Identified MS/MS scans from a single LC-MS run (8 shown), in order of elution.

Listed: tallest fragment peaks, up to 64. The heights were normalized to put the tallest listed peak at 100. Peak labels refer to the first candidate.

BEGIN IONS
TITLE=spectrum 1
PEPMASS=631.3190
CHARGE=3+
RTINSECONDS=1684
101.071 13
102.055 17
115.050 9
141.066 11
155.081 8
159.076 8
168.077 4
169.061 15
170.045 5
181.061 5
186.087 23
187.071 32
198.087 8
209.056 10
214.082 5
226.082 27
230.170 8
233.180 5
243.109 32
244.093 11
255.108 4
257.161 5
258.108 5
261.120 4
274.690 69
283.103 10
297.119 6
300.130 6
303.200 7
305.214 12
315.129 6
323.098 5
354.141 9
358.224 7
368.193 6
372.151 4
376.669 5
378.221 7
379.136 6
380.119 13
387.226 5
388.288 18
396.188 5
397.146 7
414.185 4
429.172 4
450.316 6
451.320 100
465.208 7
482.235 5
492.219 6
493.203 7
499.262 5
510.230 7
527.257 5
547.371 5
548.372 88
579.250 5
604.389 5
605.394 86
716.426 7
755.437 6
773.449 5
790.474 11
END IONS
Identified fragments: 451.320: y1, 548.372: y2, 274.690: y2^2, 605.394: y3, 303.200: y3^2, 790.474: y5, 243.109: b2, 300.130: b3, 527.257: b6, 716.426: y4-NH3, 773.449: y5-NH3, 387.226: y5-NH3^2, 226.082: b2-NH3, 283.103: b3-NH3, 397.146: b5-NH3, 510.230: b6-NH3, 499.262: a6, 115.050: internal-GG, 155.081: internal-GP, 159.076: internal-GE-CO, 169.061: internal-GE-H2O, 186.087: internal-QG, 187.071: internal-GE, 244.093: internal-GEG, 258.108: internal-AGE, 297.119: internal-EGQ-H2O, 315.129: internal-EGQ, 372.151: internal-GEGQ, 101.071: imm Q, 102.055: imm E, 305.214: intact tag
Putative IDs:
  NQGGGLSSSGAGEGQGPK[TMTpro] - high
Calculated mass: 1890.9356 Da
Residues the ladder does not order: N1-Q2, G4-L6, S7-E13, G14-Q15

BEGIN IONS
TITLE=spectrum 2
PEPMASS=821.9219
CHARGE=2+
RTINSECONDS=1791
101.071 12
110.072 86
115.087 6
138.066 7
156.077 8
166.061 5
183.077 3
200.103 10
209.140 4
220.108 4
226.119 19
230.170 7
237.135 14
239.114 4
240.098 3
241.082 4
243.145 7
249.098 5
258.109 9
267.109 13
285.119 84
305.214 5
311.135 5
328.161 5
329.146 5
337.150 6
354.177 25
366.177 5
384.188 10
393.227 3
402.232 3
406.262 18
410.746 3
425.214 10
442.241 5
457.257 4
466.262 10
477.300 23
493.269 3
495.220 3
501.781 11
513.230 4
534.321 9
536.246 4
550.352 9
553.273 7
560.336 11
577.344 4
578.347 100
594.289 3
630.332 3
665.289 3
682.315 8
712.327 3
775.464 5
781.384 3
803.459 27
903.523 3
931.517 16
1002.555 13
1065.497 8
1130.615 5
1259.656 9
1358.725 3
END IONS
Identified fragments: 285.119: y2, 384.188: y3, 513.230: y4, 712.327: y6, 1065.497: y9, 406.262: b1, 477.300: b2, 578.347: b3, 803.459: b5, 931.517: b6, 1002.555: b7, 1130.615: b8, 1259.656: b9, 1358.725: b10, 267.109: y2-H2O, 366.177: y3-H2O, 495.220: y4-H2O, 560.336: b3-H2O, 550.352: a3, 775.464: a5, 903.523: a6, 200.103: internal-QA, 209.140: internal-VH-CO, 226.119: internal-PQ, 237.135: internal-VH, 240.098: internal-QE-H2O, 258.109: internal-QE, 311.135: internal-AQE-H2O, 328.161: internal-QQA, 329.146: internal-AQE, 354.177: internal-PQQ, 425.214: internal-PQQA, 553.273: internal-PQQAQ, 682.315: internal-PQQAQE, 101.071: imm Q, 110.072: imm H, 305.214: intact tag
Putative IDs:
  [TMTpro]-TATPQQAQEVHE - very high
Calculated mass: 1641.8283 Da
Residues the ladder does not order: P4-Q5, H11-E12

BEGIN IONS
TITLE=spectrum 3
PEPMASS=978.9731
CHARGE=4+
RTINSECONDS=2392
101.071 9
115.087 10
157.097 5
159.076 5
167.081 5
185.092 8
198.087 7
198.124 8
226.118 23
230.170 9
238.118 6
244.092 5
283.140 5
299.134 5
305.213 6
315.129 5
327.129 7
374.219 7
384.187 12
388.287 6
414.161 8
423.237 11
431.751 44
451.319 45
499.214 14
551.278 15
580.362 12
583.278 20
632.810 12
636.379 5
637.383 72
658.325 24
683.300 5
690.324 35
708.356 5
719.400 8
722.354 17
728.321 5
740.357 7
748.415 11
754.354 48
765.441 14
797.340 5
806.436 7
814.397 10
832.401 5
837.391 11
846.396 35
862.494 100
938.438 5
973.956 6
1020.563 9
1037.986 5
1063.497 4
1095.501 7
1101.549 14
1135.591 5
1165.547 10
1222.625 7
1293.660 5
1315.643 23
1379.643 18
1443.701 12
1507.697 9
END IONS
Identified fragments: 451.319: y1, 580.362: y2, 637.383: y3, 765.441: y4, 862.494: y5, 431.751: y5^2, 1020.563: y7, 1135.591: y8, 1222.625: y9, 1293.660: y10, 719.400: b3, 806.436: b4, 1165.547: b7, 583.278: b7^2, 632.810: b8^2, 1379.643: b9, 690.324: b9^2, 1507.697: b10, 754.354: b10^2, 846.396: b12^2, 938.438: b14^2, 973.956: b15^2, 1037.986: b16^2, 1095.501: b17^2, 748.415: y4-NH3, 374.219: y4-H2O^2, 423.237: y5-NH3^2, 1101.549: b7-CH4SO, 1315.643: b9-CH4SO, 1443.701: b10-CH4SO, 837.391: b12-H2O^2, 157.097: internal-SP-CO, 159.076: internal-SA, 167.081: internal-SP-H2O, 185.092: internal-SP, 198.124: internal-QP-CO, 226.118: internal-QP, 244.092: internal-DQ, 283.140: internal-PQG, 315.129: internal-AQD, 384.187: internal-PSAQ, 499.214: internal-PSAQD, 101.071: imm Q, 305.213: intact tag
Putative IDs:
  [TMTpro]-REESPM[Oxidation]DVDQPSPSAQDTQSIASDGTPQGEK[TMTpro] with an M+1 precursor - very high
Calculated mass: 3910.8624 Da
Residues the ladder does not order: R1-E3, P5-D7, P11-S12, P13-S14, T18-I21, G25-T26

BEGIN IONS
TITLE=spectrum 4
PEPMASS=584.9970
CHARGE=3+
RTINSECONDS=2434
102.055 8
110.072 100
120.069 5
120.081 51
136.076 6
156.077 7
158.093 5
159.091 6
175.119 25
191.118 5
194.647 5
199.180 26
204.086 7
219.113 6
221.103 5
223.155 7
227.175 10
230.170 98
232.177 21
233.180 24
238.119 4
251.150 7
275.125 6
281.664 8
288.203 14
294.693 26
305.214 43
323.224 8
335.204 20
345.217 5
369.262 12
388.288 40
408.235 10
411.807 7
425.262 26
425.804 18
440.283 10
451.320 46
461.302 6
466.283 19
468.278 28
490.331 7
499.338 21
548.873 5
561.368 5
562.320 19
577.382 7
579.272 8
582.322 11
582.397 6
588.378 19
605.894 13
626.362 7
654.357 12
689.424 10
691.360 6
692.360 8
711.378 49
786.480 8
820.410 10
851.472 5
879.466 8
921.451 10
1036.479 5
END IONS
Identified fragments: 451.320: y1, 588.378: y2, 294.693: y2^2, 689.424: y3, 345.217: y3^2, 786.480: y4, 468.278: b1, 654.357: b2, 711.378: b3, 879.466: b5, 440.283: a1, 626.362: a2, 851.472: a5, 110.072: imm H, 136.076: imm Y, 159.091: imm W, 305.214: intact tag
Putative IDs:
  [TMTpro]-YWGPASPTHK[TMTpro] with an M+1 precursor - very high
Calculated mass: 1750.9652 Da
Residues the ladder does not order: P4-A5

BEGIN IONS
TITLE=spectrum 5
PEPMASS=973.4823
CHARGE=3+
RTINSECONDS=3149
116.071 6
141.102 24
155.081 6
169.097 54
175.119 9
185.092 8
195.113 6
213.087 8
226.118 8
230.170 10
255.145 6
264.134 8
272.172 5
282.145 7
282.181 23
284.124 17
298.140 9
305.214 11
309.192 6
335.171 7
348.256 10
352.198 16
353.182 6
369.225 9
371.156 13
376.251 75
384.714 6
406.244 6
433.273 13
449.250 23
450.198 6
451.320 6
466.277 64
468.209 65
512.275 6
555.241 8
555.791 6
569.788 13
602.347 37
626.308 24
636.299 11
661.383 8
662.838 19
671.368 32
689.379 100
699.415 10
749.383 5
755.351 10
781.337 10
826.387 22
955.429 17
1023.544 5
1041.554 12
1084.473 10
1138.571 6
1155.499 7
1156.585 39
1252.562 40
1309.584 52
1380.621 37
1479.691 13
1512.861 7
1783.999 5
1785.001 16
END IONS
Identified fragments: 175.119: y1, 272.172: y2, 369.225: y3, 466.277: y4, 626.308: y5, 755.351: y6, 826.387: y7, 955.429: y8, 1084.473: y9, 1155.499: y10, 1252.562: y11, 1309.584: y12, 1380.621: y13, 1479.691: y14, 376.251: b1, 602.347: b3, 689.379: b4, 1041.554: b8, 1156.585: b9, 255.145: y2-NH3, 352.198: y3-NH3, 449.250: y4-NH3, 671.368: b4-H2O, 1023.544: b8-H2O, 1138.571: b9-H2O, 348.256: a1, 661.383: a4, 141.102: internal-PA-CO, 155.081: internal-GP, 169.097: internal-PA, 185.092: internal-SP, 195.113: internal-PP, 213.087: internal-DP, 226.118: internal-AGP, 264.134: internal-SPP-H2O, 282.145: internal-SPP, 282.181: internal-PAL, 284.124: internal-ADP, 298.140: internal-PAE, 353.182: internal-PPSA, 371.156: internal-PSAD, 468.209: internal-PPSAD, 305.214: intact tag
Putative IDs:
  [TMTpro]-APESPPSADPALVAGPAEEAEC[Carbamidomethyl]PPPR with an M+2 precursor - very high
Calculated mass: 2915.4296 Da
Residues the ladder does not order: P2-E3, P5-A8, P10-L12

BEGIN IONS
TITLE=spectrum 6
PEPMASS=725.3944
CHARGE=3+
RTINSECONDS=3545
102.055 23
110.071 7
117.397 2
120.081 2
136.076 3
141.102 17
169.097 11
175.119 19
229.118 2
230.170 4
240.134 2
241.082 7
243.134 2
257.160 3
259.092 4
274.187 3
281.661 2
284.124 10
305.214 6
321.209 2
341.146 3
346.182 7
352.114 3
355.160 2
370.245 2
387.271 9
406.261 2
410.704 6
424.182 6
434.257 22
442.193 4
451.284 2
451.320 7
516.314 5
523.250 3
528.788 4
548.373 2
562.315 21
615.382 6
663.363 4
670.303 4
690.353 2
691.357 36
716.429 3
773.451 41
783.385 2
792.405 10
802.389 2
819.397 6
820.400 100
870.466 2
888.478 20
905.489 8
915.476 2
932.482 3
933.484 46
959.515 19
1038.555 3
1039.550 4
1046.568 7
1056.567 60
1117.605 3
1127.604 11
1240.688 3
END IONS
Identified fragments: 175.119: y1, 274.187: y2, 387.271: y3, 516.314: y4, 615.382: y5, 716.429: y6, 773.451: y7, 888.478: y8, 959.515: y9, 1056.567: y10, 528.788: y10^2, 1127.604: y11, 1240.688: y12, 870.466: y16^2, 434.257: b1, 562.315: b2, 691.357: b3, 820.400: b4, 933.484: b5, 1046.568: b6, 1117.605: b7, 257.160: y2-NH3, 370.245: y3-NH3, 1038.555: y10-H2O, 1039.550: y10-NH3, 802.389: b4-H2O, 915.476: b5-H2O, 406.261: a1, 663.363: a3, 792.405: a4, 905.489: a5, 141.102: internal-AP-CO, 169.097: internal-AP, 229.118: internal-VE, 240.134: internal-APA, 241.082: internal-EE-H2O, 243.134: internal-EL, 259.092: internal-EE, 284.124: internal-PAD, 341.146: internal-PADG, 355.160: internal-APAD, 442.193: internal-PADGT, 102.055: imm E, 305.214: intact tag
Putative IDs:
  [TMTpro]-EQEELLAPADGTVELVR with an M+1 precursor - very high
Calculated mass: 2172.1599 Da
Residues the ladder does not order: none

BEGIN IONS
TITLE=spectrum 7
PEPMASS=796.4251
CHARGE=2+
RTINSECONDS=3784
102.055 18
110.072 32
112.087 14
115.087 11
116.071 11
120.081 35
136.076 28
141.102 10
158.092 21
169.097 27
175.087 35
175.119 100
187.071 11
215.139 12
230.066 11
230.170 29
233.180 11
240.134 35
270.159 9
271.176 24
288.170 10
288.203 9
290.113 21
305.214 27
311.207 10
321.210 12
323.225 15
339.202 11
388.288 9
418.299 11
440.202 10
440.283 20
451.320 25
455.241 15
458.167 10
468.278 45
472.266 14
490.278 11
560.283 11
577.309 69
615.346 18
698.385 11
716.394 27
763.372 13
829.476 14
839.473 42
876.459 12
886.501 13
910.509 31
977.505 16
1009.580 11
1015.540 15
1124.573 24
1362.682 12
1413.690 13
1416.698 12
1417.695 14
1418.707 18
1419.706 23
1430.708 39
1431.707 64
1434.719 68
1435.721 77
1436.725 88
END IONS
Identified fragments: 175.119: y1, 288.203: y2, 490.278: y3, 577.309: y4, 763.372: y6, 876.459: y7, 977.505: y8, 1124.573: y9, 468.278: b1, 615.346: b2, 716.394: b3, 829.476: b4, 886.501: b5, 1015.540: b6, 158.092: y1-NH3, 271.176: y2-NH3, 472.266: y3-H2O, 560.283: y4-NH3, 698.385: b3-H2O, 440.283: a1, 102.055: imm E, 112.087: imm R-NH3, 120.081: imm F, 136.076: imm Y, 305.214: intact tag
Putative IDs:
  [TMTpro]-YFTLGESW[Oxidation]LR - high
Calculated mass: 1590.8367 Da
Residues the ladder does not order: none

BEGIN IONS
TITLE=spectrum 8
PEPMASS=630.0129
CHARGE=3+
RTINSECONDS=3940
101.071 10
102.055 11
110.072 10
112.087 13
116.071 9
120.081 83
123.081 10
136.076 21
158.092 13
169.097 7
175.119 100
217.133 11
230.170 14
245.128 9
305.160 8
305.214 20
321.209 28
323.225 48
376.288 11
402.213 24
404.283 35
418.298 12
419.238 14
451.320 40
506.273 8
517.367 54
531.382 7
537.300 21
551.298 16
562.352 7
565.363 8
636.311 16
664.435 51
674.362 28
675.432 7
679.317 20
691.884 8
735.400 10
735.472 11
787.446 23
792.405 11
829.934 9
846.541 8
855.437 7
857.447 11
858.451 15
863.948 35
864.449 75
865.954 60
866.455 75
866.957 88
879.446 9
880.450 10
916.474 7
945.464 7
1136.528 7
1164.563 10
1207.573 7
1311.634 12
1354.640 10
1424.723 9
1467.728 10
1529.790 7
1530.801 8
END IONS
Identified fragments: 175.119: y1, 419.238: y3, 506.273: y4, 674.362: y6, 787.446: y7, 404.283: b1, 517.367: b2, 664.435: b3, 735.472: b4, 158.092: y1-NH3, 305.160: y2-NH3, 402.213: y3-NH3, 245.128: y4-NH3^2, 1136.528: y10-NH3, 1207.573: y11-NH3, 1354.640: y12-NH3, 1467.728: y13-NH3, 376.288: a1, 101.071: imm Q, 112.087: imm R-NH3, 120.081: imm F, 305.214: intact tag
Putative IDs:
  [TMTpro]-VLFASQEIPASPFR and a sodium ion in place of a proton (+21.982 Da), position not fixed by the fragments - high

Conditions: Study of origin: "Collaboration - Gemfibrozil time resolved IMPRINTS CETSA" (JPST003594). Organism: Homo sapiens. Digest: trypsin. Instrument = Q Exactive; fragmentation = HCD.